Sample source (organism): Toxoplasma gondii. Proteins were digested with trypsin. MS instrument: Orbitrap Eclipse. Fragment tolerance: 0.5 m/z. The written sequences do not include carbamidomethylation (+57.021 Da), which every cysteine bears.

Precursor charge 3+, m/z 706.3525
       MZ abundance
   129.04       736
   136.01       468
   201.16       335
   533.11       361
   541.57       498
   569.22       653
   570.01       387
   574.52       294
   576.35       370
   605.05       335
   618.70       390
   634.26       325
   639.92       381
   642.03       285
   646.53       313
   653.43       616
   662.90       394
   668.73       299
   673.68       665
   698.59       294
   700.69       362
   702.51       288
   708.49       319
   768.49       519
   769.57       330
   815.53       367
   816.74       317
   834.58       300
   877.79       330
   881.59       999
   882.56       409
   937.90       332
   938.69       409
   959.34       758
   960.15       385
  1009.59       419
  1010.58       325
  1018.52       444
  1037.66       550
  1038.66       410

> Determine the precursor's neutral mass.
2116.036 Da, i.e. (m/z − 1.00728) × 3.

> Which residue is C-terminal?
The residue is arginine (R).

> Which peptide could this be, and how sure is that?
VTYSHVQHQGVLDYVESR
Confidence: 99%
Close rivals: -

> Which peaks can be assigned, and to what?
201.16 -> b2, 569.22 -> b10++, 574.52 -> y10-H2O++, 639.92 -> y16+++, 653.43 -> y5, 673.68 -> y17+++, 700.69 -> precursor-H2O+++, 768.49 -> y6, 769.57 -> y6 iso1, 815.53 -> b7, 877.79 -> y15++, 881.59 -> y7, 882.56 -> y7 iso1, 959.34 -> y16++, 1009.59 -> y17++, 1037.66 -> y9, 1038.66 -> y9 iso1

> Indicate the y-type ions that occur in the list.
y5, y6, y7, y9, y15, y16 and y17.

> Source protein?
Uncharacterized protein (TGME49_316250, A0A125YR48), residues 141 to 158.

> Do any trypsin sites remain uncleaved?
Zero.

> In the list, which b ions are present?
b2, b7 and b10.